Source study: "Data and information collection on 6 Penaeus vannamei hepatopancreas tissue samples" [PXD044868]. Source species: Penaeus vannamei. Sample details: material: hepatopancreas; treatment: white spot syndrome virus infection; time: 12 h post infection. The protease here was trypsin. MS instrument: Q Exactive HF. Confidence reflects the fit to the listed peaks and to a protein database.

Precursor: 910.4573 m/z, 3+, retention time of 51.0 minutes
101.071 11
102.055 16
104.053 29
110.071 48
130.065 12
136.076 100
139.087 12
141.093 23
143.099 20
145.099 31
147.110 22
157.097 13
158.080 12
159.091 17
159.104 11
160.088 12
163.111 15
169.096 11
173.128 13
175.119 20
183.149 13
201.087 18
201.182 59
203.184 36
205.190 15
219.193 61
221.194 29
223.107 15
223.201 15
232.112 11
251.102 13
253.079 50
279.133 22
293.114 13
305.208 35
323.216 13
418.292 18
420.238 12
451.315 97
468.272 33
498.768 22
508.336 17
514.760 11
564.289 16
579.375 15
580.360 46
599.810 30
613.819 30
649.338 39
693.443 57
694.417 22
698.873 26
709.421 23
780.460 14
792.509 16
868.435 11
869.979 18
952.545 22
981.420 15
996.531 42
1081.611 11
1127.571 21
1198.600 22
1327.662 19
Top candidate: [iTRAQ8plex]-YIQATDMAEASYEC[Carbamidomethyl]VLEK[iTRAQ8plex] (confidence 99%)
Elemental formula: C105[13C]14H189N27[15N]2O39S2; Precursor error: -1.8 ppm; Residues the ladder does not order: I2-Q3, T5-D6, A10-E13
Explained peaks:
101.071 11 imm. Q
102.055 16 imm. E
104.053 29 imm. M
110.071 48 ?
130.065 12 ?
136.076 100 imm. Y
139.087 12 ?
141.093 23 ?
143.099 20 ?
145.099 31 ?
147.110 22 ?
157.097 13 ?
158.080 12 ?
159.091 17 ?
159.104 11 ?
160.088 12 ?
163.111 15 ?
169.096 11 ?
173.128 13 ?
175.119 20 ?
183.149 13 ?
201.087 18 ?
201.182 59 ?
203.184 36 ?
205.190 15 ?
219.193 61 ?
221.194 29 ?
223.107 15 ?
223.201 15 ?
232.112 11 ?
251.102 13 ?
253.079 50 ?
279.133 22 ?
293.114 13 ?
305.208 35 ?
323.216 13 ?
418.292 18 ?
420.238 12 ?
451.315 97 y1
468.272 33 b1
498.768 22 ?
508.336 17 ?
514.760 11 ?
564.289 16 ?
579.375 15 ?
580.360 46 y2
599.810 30 ?
613.819 30 y7-H2O^2
649.338 39 ?
693.443 57 y3
694.417 22 ?
698.873 26 ?
709.421 23 b3
780.460 14 b4
792.509 16 y4
868.435 11 ?
869.979 18 ?
952.545 22 y5
981.420 15 ?
996.531 42 b6
1081.611 11 ?
1127.571 21 b7
1198.600 22 b8
1327.662 19 b9